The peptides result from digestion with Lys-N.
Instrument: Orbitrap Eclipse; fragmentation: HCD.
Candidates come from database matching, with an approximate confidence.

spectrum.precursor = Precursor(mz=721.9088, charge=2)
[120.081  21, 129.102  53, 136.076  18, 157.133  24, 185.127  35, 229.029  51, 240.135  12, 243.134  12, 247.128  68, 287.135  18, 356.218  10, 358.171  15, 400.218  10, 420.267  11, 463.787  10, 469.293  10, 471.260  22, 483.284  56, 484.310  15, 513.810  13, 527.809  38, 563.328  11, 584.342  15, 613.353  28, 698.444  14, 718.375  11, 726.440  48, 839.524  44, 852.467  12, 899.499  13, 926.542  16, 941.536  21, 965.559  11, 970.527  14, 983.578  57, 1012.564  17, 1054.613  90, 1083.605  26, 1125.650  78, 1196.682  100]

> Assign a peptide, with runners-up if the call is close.
1. KELIEIISGAAALD (confident)

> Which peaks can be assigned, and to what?
157.133 (int(AL-CO)), 185.127 (int(AL)), 240.135 (b2-H2O), 243.134 (int(EL)), 247.128 (y2), 287.135 (int(SGAA)), 356.218 (int(ELI)), 420.267 (b7 2+), 463.787 (b8 2+), 483.284 (b9-H2O 2+), 484.310 (b4), 527.809 (b10 2+), 563.328 (b11 2+), 613.353 (b5), 698.444 (a6), 726.440 (b6), 839.524 (b7), 926.542 (b8), 965.559 (b9-H2O), 983.578 (b9), 1054.613 (b10), 1125.650 (b11), 1196.682 (b12)